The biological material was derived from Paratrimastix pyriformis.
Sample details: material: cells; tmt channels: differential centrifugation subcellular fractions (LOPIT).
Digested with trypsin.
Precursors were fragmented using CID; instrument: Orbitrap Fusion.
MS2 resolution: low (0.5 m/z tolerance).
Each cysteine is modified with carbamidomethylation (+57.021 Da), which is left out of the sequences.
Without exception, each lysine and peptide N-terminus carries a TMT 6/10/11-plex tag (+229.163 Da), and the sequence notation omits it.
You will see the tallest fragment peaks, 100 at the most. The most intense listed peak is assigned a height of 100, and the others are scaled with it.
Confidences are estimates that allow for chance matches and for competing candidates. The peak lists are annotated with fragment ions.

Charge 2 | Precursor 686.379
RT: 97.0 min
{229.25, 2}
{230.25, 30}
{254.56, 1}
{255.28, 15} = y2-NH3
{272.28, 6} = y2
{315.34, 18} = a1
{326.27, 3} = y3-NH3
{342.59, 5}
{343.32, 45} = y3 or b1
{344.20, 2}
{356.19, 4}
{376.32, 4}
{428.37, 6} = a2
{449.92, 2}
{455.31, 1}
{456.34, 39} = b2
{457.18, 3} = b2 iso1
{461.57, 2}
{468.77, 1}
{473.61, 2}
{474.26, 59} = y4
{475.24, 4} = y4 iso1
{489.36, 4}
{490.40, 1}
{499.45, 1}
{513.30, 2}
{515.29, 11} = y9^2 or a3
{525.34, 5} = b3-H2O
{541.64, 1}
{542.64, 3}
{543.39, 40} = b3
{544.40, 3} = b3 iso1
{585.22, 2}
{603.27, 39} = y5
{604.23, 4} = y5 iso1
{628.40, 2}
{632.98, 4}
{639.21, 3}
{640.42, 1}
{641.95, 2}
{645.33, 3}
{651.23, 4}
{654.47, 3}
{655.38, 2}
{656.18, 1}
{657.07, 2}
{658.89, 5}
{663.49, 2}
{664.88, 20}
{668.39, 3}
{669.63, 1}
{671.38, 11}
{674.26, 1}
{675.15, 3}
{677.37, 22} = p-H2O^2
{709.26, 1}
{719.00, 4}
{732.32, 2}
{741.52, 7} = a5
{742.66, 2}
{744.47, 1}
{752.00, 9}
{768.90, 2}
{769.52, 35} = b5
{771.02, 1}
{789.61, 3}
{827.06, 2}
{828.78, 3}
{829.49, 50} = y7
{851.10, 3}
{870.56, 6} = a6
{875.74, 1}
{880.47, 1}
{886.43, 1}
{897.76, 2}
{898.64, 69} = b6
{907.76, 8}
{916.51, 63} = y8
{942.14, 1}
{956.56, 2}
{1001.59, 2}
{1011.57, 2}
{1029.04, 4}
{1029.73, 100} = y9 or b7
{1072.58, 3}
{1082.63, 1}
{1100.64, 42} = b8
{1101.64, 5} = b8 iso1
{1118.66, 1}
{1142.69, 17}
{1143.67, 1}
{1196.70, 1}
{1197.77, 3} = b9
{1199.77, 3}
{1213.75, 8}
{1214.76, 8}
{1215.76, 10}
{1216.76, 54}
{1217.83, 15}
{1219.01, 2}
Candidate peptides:
1) LLSPEEMAPR, high
Monoisotopic mass: 1370.7431 Da; Explained intensity: 68%; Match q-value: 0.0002; Protein's organism: Paratrimastix pyriformis